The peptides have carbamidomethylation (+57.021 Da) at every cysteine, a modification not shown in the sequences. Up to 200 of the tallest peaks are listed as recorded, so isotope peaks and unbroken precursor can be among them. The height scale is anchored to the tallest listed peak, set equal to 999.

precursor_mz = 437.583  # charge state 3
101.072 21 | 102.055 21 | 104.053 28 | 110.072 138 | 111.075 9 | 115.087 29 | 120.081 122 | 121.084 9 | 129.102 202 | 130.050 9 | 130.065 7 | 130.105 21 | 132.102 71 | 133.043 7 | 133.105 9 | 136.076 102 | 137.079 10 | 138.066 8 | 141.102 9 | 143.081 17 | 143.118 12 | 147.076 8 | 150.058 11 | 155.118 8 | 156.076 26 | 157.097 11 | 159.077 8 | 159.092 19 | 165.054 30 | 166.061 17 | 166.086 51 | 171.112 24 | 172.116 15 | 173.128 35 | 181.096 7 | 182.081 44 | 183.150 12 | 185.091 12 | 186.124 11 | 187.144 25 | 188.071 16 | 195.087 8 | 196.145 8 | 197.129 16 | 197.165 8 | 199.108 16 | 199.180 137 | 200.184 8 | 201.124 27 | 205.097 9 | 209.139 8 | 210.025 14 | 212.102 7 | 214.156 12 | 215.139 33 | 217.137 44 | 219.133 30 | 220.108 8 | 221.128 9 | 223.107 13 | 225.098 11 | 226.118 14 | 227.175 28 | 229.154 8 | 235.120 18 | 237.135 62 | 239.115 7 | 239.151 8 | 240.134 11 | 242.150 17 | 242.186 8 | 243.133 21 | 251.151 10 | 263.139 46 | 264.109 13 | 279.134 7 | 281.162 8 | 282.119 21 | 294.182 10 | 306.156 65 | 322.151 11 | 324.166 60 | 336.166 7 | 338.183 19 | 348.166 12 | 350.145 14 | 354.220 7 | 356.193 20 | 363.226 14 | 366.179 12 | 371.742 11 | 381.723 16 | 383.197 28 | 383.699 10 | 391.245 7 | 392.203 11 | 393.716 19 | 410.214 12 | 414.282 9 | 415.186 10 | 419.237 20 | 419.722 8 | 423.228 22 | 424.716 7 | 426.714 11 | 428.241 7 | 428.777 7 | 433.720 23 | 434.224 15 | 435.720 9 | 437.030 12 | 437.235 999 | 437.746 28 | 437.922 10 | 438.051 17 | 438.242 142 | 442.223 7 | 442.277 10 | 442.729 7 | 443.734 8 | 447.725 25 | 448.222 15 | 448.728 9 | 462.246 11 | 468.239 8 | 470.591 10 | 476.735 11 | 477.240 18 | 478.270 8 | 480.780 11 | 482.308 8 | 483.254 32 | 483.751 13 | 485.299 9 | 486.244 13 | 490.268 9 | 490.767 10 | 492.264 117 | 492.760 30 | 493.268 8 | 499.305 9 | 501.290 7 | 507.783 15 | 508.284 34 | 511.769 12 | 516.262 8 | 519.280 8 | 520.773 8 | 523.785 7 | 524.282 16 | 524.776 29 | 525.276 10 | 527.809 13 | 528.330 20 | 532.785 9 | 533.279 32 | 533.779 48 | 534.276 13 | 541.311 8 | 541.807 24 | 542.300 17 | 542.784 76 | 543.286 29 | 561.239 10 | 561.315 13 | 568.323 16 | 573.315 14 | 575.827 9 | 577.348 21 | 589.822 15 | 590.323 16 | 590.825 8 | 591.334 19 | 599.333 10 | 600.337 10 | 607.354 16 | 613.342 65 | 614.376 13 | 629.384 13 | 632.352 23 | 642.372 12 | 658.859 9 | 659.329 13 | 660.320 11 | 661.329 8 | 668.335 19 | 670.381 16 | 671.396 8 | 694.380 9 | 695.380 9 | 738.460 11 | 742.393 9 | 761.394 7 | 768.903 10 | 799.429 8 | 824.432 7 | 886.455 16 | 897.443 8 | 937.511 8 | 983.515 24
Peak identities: y1 +L = 132.102, y2 +S = 219.133, y3 +H = 356.193, y5 +SV = 542.300, y6 +K = 670.381, y7 +E = 799.429, y8 +S = 886.455, y8²⁺ = 443.734, y9 +P = 983.515, y9²⁺ = 492.264, y10²⁺ +T = 542.784, y11²⁺ +I = 599.333, b2 +LI = 227.175, b9²⁺ = 478.270, b11²⁺ +HS = 590.323, y2-H2O = 201.124, y3-H2O = 338.183, y5-H2O = 524.282, y9-H2O²⁺ = 483.254, y10-H2O²⁺ = 533.779, a2 = 199.180, SVH-H2O internal = 306.156, SVH internal = 324.166, Imm-E = 102.055, Imm-H = 110.072, Imm-H+i = 111.075, y1+i = 133.105, a2+i = 200.184, y9-H2O²⁺+i = 483.751, y10-H2O²⁺+i = 534.276, y10²⁺+i = 543.286, b11²⁺+i = 590.825
Sequence: LITPSEKSVHSL
Confidence in the match: very high
Calculated monoisotopic mass: 1309.7242 Da
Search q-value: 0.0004
Organism: Homo sapiens
Measured neutral mass: 1309.727 Da
Stretches of unproven order: S8-V9

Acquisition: Sample species: Homo sapiens. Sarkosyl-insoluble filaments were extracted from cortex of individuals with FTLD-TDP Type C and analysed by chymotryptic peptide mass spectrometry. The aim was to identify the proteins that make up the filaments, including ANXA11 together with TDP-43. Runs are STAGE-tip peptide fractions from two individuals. Conditions of this sample: material: prefrontal cortex, sarkosyl-insoluble filament extract; clinical group: FTLD-TDP type C; extract: sarkosyl-insoluble, chymotrypsin digest; fraction: 3. The protease used was chymotrypsin. The peptide ions were fragmented by HCD; the mass spectrometer was Q Exactive Plus.